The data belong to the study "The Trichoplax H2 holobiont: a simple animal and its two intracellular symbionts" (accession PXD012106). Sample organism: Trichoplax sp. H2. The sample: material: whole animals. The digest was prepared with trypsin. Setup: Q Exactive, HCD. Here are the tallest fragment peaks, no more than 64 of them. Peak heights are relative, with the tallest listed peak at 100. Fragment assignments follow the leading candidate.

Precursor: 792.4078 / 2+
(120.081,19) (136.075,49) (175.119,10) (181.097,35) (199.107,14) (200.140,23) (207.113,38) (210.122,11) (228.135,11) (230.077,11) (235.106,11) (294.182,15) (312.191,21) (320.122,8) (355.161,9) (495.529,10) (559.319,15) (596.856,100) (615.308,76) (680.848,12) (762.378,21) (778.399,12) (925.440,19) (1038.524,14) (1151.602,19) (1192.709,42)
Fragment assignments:
y6 615.308
y7 762.378
y8 925.440
y9 1038.524
y10 1151.602
b2 235.106
a2 207.113
internal-PT-H2O 181.097
internal-PT 199.107
internal-PTL-H2O 294.182
internal-PTL 312.191
internal-PAGE 355.161
imm F 120.081
imm Y 136.075
Possible sequences:
* SFPTLIYFPAGENK: 90%
Modified residues: none; Mass error: -1.3 ppm; Backbone bonds with an ion: 6 of 13; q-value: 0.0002; Protein: Protein disulfide-isomerase (TRIADDRAFT_52862, B3RMN2); Protein positions: 421-434; Neutral mass: 1582.801 Da; Residues whose order the peaks leave open: S1-F2, P3-T4, P9-K14